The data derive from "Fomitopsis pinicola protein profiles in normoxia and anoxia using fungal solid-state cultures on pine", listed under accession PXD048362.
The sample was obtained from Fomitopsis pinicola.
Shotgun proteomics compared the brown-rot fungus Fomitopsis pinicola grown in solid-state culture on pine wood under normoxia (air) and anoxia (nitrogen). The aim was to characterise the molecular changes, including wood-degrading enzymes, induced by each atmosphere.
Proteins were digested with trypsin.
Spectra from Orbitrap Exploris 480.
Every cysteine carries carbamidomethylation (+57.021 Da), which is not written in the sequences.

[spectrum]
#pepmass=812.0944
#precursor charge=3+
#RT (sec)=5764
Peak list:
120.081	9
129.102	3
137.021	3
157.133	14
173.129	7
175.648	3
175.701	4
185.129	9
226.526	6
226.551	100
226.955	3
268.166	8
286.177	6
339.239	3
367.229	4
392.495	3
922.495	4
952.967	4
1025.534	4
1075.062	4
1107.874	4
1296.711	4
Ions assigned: [(922.495, "y8"), (1296.711, "y11"), (1025.534, "y18²⁺"), (1075.062, "y19²⁺"), (185.129, "b2"), (286.177, "b3"), (129.102, "y1-H2O"), (268.166, "b3-H2O"), (367.229, "b4-H2O"), (157.133, "a2"), (120.081, "imm(F)")]
Likeliest peptide: ALTVFSPDGHLFQVEYALEAVK (confidence 60%)
Neutral mass: 2433.261 Da